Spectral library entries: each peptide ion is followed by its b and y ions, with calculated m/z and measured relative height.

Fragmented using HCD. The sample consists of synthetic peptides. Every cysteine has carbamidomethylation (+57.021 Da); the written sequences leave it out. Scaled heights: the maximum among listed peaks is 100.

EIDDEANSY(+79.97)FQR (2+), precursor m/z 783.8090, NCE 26
175.119	19	y1
243.134	17	b2
303.178	12	y2
358.161	5	b3
450.246	28	y3
473.188	11	b4
547.719	3	y8²⁺
602.230	14	b5
605.232	2	y9²⁺
662.746	6	y10²⁺
673.268	7	b6
693.276	30	y4
719.288	5	y11²⁺
780.308	63	y5
787.310	2	b7
894.351	100	y6
965.388	99	y7
1094.430	21	y8
1209.457	28	y9
1324.484	57	y10

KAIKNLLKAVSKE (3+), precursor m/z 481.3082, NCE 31
148.060	67	y1
200.139	19	b2
276.155	19	y2
313.223	24	b3
331.198	19	y6²⁺
334.726	10	b6²⁺
363.187	29	y3
387.740	10	y7²⁺
441.318	5	b4
455.316	19	b8²⁺
462.256	19	y4
490.834	14	b9²⁺
501.303	10	y9²⁺
533.293	67	y5
540.369	19	b10²⁺
565.351	38	y10²⁺
583.885	38	b11²⁺
621.893	48	y11²⁺
647.932	38	b12²⁺
657.411	100	y12²⁺
661.388	62	y6
668.445	19	b6
774.472	14	y7
781.529	29	b7
1001.599	10	y9

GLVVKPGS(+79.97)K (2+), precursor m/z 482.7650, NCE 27
147.113	20	y1
171.113	92	b2
270.181	100	b3
369.250	21	b4
397.712	6	y7²⁺
468.185	22	y4
596.280	17	y5
695.349	33	y6
794.417	17	y7

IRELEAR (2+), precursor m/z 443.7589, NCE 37
175.119	100	y1
246.156	56	y2
270.192	14	b2
387.217	4	y6²⁺
399.235	19	b3
488.283	5	y4
512.319	15	b4
617.325	40	y5
641.362	45	b5
712.399	5	b6

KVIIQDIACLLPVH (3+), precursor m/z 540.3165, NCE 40
156.077	93	y1
228.171	3	b2
255.145	12	y2
291.702	3	b5²⁺
341.255	16	b3
349.216	2	b6²⁺
352.198	100	y3
369.702	3	y6²⁺
454.339	16	b4
465.282	25	y4
578.366	8	y5
582.397	6	b5
697.424	48	b6
738.397	8	y6
809.434	5	y7
810.508	6	b7
881.545	5	b8
1041.576	2	b9

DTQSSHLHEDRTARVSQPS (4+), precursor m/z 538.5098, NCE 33
106.050	41	y1
203.103	61	y2
217.082	37	b2
461.564	2	y12³⁺
499.259	5	y13³⁺
501.278	17	y9²⁺
517.262	5	y5
544.945	29	y14³⁺
558.791	29	y10²⁺
573.956	27	y15³⁺
602.966	100	y16³⁺
623.313	20	y11²⁺
645.652	37	y17³⁺
650.312	24	b17³⁺
679.335	12	y18³⁺
682.663	7	b18³⁺
691.842	59	y12²⁺
748.384	29	y13²⁺
816.914	7	y14²⁺
860.430	12	y15²⁺
903.946	10	y16²⁺

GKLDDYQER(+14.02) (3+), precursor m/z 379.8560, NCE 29
186.124	33	b2
189.135	72	y1
299.208	10	b3
318.177	92	y2
414.235	26	b4
446.236	100	y3
529.262	75	b5
609.299	3	y4
692.325	8	b6

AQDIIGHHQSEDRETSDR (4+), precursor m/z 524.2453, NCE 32
175.119	13	y1
200.103	22	b2
315.130	12	b3
382.188	7	y6²⁺
428.214	1	b4
439.702	13	y7²⁺
453.868	10	y11³⁺
478.226	2	y4
499.554	16	y12³⁺
518.561	31	y13³⁺
547.739	8	y9²⁺
556.256	42	y14³⁺
593.951	22	y15³⁺
607.268	1	y5
611.768	15	y10²⁺
632.293	100	y16³⁺
674.979	3	y17³⁺
680.298	37	y11²⁺
748.827	8	y12²⁺
777.338	34	y13²⁺
833.880	13	y14²⁺

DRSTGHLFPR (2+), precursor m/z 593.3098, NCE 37
175.119	24	y1
272.135	10	b2
272.172	30	y2
327.651	32	b6²⁺
335.195	5	y5²⁺
359.167	2	b3
363.706	4	y6²⁺
384.193	15	b7²⁺
414.230	2	y7²⁺
419.240	19	y3
457.746	8	y8²⁺
460.215	1	b4
517.237	6	b5
532.324	18	y4
535.796	100	y9²⁺
654.295	23	b6
669.383	9	y5
726.405	16	y6
767.379	14	b7
827.452	16	y7
914.484	49	y8
1011.501	5	b9

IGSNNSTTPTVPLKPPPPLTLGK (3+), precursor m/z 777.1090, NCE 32
147.113	4	y1
171.113	11	b2
204.134	10	y2
258.145	3	b3
317.218	5	y3
363.231	4	y7²⁺
372.188	3	b4
411.758	12	y8²⁺
418.266	4	y4
460.284	32	y9²⁺
486.231	3	b5
524.332	5	y10²⁺
573.263	1	b6
628.403	4	y6
629.400	12	y12²⁺
678.934	2	y13²⁺
725.456	21	y7
775.358	3	b8
777.984	26	y15²⁺
822.508	21	y8
828.508	12	y16²⁺
879.032	11	y17²⁺
919.561	100	y9
922.548	12	y18²⁺
973.458	2	b10
979.570	8	y19²⁺
1047.656	6	y10
1072.527	4	b11
1108.618	4	y22²⁺
1257.793	26	y12
1282.664	1	b13
1554.962	4	y15